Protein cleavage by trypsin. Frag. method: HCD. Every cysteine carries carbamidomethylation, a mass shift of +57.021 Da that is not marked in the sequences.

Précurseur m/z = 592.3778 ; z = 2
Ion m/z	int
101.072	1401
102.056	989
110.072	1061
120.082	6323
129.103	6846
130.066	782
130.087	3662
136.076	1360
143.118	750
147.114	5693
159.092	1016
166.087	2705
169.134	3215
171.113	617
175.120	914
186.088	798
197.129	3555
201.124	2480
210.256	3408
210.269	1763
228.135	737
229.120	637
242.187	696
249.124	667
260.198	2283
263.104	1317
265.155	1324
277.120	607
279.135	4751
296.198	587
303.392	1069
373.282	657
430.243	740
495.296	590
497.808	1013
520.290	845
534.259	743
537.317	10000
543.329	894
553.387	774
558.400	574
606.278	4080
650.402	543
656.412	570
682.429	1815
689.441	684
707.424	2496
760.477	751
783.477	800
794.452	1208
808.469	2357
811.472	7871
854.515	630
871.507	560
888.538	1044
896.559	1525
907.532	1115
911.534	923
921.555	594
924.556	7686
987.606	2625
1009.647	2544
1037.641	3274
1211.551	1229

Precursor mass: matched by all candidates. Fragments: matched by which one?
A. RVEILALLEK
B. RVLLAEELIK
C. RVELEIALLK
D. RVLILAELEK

Answer: B
Count of matched b and y ions: 3 for A, 8 for B, 6 for C and 2 for D.

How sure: 99%
Identified fragments: 102.056 immonium E; 129.103 y1-18; 130.087 y1-17; 147.114 y1; 242.187 y2-18; 260.198 y2; 373.282 y3; 553.387 b5; 682.429 b6; 783.477 a7; 794.452 b7-17; 811.472 b7; 896.559 a8; 907.532 b8-17; 924.556 b8; 1009.647 a9; 1037.641 b9